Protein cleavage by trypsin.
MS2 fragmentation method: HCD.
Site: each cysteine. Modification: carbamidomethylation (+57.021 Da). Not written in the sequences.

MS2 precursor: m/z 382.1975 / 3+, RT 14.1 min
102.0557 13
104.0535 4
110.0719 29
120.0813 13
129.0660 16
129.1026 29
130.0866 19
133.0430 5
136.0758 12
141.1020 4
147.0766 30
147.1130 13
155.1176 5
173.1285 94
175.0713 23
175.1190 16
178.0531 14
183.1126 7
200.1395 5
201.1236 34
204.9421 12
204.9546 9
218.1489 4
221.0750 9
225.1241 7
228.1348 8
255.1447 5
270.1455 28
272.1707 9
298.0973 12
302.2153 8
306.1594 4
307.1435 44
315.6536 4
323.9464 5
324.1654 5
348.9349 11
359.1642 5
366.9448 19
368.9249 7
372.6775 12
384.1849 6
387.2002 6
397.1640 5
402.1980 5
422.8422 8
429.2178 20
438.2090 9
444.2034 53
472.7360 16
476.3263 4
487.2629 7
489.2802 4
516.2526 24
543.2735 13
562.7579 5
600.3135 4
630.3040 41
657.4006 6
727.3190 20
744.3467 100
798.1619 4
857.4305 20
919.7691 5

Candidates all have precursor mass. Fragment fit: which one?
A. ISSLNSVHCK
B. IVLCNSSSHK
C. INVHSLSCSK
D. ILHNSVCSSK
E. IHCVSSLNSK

ISSLNSVHCK, candidate A. Matched b and y ion counts: 13 for A, 3 for B, 3 for C, 2 for D and 2 for E.

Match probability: 0.99
Fragment annotation: y1 147.1130; y2 307.1435; y3 444.2034; y4 543.2735; y5 630.3040; y5^2+ 315.6536; y6 744.3467; y6^2+ 372.6775; y7 857.4305; y7^2+ 429.2178; y8^2+ 472.7360; y9^2+ 516.2526; b2 201.1236; y1-H2O 129.1026; y1-NH3 130.0866; y6-NH3 727.3190; b2-H2O 183.1126; b3-H2O 270.1455; a2 173.1285; int. SS-CO 147.0766; int. SS 175.0713; int. LN-CO 200.1395; int. LN 228.1348; int. HC 298.0973; int. SVH 324.1654; int. VHC 397.1640; int. SSLN 402.1980; int. NSVH 438.2090; H immonium 110.0719; C(cam) immonium 133.0430